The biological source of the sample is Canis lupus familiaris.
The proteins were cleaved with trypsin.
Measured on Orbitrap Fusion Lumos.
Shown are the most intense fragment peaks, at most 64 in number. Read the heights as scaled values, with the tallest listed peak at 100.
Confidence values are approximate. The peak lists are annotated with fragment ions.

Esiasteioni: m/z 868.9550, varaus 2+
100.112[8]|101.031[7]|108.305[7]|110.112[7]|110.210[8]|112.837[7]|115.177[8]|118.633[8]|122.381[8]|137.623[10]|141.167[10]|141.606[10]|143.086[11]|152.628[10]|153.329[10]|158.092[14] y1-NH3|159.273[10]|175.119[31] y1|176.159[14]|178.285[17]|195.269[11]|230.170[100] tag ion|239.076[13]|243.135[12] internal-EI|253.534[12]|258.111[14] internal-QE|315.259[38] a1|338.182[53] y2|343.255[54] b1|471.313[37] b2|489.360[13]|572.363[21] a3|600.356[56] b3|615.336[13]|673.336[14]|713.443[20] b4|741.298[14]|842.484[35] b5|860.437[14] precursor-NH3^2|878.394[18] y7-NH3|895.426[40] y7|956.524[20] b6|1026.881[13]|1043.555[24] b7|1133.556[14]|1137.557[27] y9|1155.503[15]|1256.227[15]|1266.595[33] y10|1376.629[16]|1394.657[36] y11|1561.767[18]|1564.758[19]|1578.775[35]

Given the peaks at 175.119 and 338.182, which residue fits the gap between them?
Peak-to-peak difference 163.063; matches tyrosine (Y), residue mass 163.063.

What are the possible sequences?
(tmt)-LQEIENSINEYR
Conf.: very strong

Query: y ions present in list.
y1, y2, y7, y9, y10 and y11.

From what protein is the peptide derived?
FERM domain containing 4B (FRMD4B, A0A8I3N8S1), residues 545 to 556.

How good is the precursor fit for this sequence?
That is an error of +0.6 ppm, since the calculated m/z is 868.9545.

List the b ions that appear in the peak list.
b1, b2, b3, b4, b5, b6 and b7.